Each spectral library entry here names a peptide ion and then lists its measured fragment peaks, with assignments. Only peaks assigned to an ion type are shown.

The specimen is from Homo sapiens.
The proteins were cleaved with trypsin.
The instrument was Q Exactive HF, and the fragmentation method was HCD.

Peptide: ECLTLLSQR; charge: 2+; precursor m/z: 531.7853
pic 175.119 intensité 80 y1;
pic 233.059 intensité 32 b2;
pic 390.210 intensité 72 y3;
pic 429.180 intensité 37 b4-18;
pic 503.294 intensité 100 y4;
pic 616.378 intensité 77 y5;
pic 717.426 intensité 91 y6
Est. probability: 99%